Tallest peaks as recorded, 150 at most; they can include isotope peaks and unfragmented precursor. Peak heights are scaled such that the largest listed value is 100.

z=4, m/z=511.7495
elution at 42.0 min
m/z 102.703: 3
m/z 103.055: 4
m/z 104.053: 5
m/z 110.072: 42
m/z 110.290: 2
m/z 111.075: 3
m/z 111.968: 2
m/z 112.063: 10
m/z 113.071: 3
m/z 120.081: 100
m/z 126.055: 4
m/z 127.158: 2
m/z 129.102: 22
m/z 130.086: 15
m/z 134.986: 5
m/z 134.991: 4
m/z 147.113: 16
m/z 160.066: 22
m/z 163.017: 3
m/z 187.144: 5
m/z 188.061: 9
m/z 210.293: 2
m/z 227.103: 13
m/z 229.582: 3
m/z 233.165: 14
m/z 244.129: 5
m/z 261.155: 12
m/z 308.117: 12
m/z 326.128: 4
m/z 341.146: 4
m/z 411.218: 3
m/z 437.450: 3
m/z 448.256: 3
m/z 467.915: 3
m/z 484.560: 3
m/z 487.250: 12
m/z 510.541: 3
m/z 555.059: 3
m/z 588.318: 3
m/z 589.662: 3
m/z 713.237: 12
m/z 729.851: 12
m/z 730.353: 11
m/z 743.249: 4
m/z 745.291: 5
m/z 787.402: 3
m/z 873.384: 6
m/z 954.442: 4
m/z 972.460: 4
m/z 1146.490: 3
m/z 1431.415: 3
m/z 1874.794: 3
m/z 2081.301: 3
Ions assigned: y1 +K = 147.113 | y4 +PEN = 487.250 | y4++ = 244.129 | y12++ = 729.851 | y1-H2O = 129.102 | y1-NH3 = 130.086 | a2 = 233.165 | internal PE = 227.103 | internal GMH = 326.128 | internal PEN = 341.146 | internal PC[Carbamidomethyl]ERSD = 745.291 | immonium M = 104.053 | immonium H = 110.072 | immonium F = 120.081 | immonium H M+1 = 111.075 | y12++ M+1 = 730.353
Best hit: FLGMHPC[Carbamidomethyl]ERSDKVPENK (probable)
Modified residues: carbamidomethylation on C7; Chemical formula: C87H138N26O27S2; Theoretical neutral mass: 2042.9666 Da; Mass error: +1.1 ppm; Bond coverage: 3 of 16; Taxon: Mus musculus; Order not fixed by the main ion series: F1-H5, P6-V13, P14-N16

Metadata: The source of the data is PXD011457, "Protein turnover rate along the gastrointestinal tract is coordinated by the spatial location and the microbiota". The sample was prepared from Mus musculus. Sample conditions: fraction: SAX fraction pH 11. The digest was prepared with trypsin. Fragmented using HCD.